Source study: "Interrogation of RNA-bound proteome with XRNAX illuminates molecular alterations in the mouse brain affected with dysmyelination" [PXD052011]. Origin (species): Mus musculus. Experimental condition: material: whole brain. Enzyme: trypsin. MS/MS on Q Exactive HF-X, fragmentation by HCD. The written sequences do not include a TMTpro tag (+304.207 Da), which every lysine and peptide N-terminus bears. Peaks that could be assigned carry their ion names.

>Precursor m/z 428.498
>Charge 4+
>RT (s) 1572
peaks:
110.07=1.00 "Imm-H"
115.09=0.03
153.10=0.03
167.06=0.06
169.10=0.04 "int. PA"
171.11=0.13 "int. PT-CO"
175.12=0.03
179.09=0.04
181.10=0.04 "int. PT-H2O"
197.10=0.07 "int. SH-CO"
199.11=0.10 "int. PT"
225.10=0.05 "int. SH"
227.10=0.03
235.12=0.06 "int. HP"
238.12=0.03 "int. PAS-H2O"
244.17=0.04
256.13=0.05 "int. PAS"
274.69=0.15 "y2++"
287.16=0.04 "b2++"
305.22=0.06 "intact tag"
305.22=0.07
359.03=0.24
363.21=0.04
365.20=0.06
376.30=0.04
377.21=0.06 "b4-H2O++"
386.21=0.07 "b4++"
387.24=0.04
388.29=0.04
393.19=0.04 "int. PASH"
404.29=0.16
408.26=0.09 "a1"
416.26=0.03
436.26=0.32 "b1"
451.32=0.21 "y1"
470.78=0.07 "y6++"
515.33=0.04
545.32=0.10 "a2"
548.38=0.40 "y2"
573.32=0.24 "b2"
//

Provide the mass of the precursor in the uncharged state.
Result 1709.963 Da; calc: (m/z − 1.00728) × 4.

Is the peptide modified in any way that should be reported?
The answer is no.

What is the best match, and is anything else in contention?
MHPTPASHPK - confident